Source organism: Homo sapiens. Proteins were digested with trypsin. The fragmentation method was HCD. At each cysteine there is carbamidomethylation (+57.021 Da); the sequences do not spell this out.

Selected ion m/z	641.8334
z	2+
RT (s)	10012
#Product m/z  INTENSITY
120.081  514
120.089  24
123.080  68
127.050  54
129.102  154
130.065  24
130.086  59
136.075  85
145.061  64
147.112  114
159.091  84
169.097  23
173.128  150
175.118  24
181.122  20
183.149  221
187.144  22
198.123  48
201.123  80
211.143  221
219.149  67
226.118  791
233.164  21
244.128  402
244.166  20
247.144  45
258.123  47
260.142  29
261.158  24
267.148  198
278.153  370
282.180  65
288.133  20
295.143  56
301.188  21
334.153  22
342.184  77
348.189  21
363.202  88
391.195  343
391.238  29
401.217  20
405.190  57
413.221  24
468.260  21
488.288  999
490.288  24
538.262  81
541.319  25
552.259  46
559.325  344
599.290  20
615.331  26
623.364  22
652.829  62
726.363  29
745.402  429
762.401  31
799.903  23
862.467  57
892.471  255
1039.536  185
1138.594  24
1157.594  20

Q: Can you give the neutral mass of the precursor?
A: 1281.652 Da, where the mass equals 2 times (m/z − 1.00728).

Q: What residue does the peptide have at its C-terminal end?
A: It is lysine (K).

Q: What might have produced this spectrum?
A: [+43.0058]-TVFFWAPIMK 99%

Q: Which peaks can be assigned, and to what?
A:
120.081: imm F
129.102: y1-H2O
130.086: y1-NH3
145.061: b1
147.112: y1
159.091: imm W
169.097: AP internal
183.149: PI-CO internal
211.143: PI internal
219.149: VF-CO internal
226.118: b2-H2O
244.128: b2
247.144: VF internal
258.123: WA internal
260.142: y2-H2O
267.148: FF-CO internal
278.153: y2
282.180: API internal
295.143: FF internal
334.153: FW internal
342.184: PIM internal
363.202: a3
391.195: b3
391.238: y3
405.190: FWA internal
413.221: APIM internal
468.260: WAPI internal
488.288: y4
538.262: b4
552.259: FFWA internal
559.325: y5
745.402: y6
892.471: y7
1039.536: y8
1138.594: y9

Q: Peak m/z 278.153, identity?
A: mz=278.153; ion=y2; description=the last 2 residues (MK), charge 1+

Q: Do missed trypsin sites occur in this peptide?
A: No missed sites.

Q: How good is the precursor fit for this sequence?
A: The calculated m/z equals 641.8363; accordingly, the error equals -4.5 ppm.